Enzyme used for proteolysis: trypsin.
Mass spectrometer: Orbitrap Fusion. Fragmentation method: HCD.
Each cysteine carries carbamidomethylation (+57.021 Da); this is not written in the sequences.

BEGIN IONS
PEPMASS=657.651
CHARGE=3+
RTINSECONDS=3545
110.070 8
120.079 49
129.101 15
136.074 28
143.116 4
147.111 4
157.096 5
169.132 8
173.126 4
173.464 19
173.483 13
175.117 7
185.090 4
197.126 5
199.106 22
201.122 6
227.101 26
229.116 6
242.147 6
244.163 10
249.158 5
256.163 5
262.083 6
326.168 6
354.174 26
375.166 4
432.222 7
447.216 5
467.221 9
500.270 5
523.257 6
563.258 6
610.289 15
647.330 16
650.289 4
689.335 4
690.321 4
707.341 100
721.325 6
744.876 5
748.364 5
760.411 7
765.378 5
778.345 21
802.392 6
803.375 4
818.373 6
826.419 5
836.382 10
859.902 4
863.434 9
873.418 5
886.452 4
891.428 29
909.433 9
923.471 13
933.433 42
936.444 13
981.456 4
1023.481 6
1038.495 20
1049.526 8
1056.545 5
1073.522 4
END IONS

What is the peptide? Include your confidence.
YVYHSAGIFPEPSYQGR (very high, 99%)

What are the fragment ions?
mz,ion
110.070,H immonium
120.079,F immonium
136.074,Y immonium
157.096,internal-PS-CO
175.117,y1
185.090,internal-PS
199.106,internal-PE-CO
227.101,internal-PE
242.147,internal-AGI
354.174,y6²⁺
467.221,y8²⁺
523.257,y4
563.258,b4
610.289,y5
650.289,b5
689.335,y6-H2O
690.321,y6-NH3
707.341,y6
721.325,b6
778.345,b7
818.373,y7-H2O
836.382,y7
863.434,a8
873.418,b8-H2O
891.428,b8
933.433,y8
1038.495,b9

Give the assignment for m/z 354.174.
You are looking at y6²⁺ at m/z 354.174, which corresponds to the last 6 residues (PSYQGR), charge 2+.